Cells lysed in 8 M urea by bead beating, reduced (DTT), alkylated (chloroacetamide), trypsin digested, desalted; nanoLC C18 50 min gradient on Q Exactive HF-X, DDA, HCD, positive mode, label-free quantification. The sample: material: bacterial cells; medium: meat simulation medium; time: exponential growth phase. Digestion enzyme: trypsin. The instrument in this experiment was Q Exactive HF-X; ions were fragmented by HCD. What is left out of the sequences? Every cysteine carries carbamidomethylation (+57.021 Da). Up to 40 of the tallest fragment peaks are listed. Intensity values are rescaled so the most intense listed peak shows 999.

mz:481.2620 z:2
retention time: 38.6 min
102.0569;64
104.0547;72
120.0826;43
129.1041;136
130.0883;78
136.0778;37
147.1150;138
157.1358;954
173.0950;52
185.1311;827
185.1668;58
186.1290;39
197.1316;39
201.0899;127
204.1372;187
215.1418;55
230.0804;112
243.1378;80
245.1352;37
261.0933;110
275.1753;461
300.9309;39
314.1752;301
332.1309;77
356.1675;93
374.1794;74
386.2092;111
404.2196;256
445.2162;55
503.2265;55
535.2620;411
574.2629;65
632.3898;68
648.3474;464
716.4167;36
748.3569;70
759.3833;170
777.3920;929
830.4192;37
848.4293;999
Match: IAELMEAGK
Match confidence: 99%
Modifications: none; Mass error: +15.0 ppm; Share of listed intensity explained: 92%; Backbone bonds with an ion: 8 of 8; Species: Carnobacterium maltaromaticum; Precursor neutral mass: 960.509 Da; Order taken from the database: none
Annotated peaks:
102.0569;64 "E immonium"
104.0547;72 "M immonium"
120.0826;43 "unassigned"
129.1041;136 "y1-H2O+"
130.0883;78 "y1-NH3+"
136.0778;37 "unassigned"
147.1150;138 "y1+"
157.1358;954 "a2+"
173.0950;52 "internal AE-CO"
185.1311;827 "b2+"
185.1668;58 "unassigned"
186.1290;39 "unassigned"
197.1316;39 "unassigned"
201.0899;127 "internal AE"
204.1372;187 "y2+"
215.1418;55 "internal EL-CO"
230.0804;112 "unassigned"
243.1378;80 "internal EL"
245.1352;37 "internal LM"
261.0933;110 "internal ME"
275.1753;461 "y3+"
300.9309;39 "unassigned"
314.1752;301 "b3+"
332.1309;77 "internal MEA"
356.1675;93 "internal ELM-H2O"
374.1794;74 "internal ELM"
386.2092;111 "y4-H2O+"
404.2196;256 "y4+"
445.2162;55 "internal AELM"
503.2265;55 "internal ELME"
535.2620;411 "y5+"
574.2629;65 "unassigned"
632.3898;68 "unassigned"
648.3474;464 "y6+"
716.4167;36 "unassigned"
748.3569;70 "unassigned"
759.3833;170 "y7-H2O+"
777.3920;929 "y7+"
830.4192;37 "y8-H2O+"
848.4293;999 "y8+"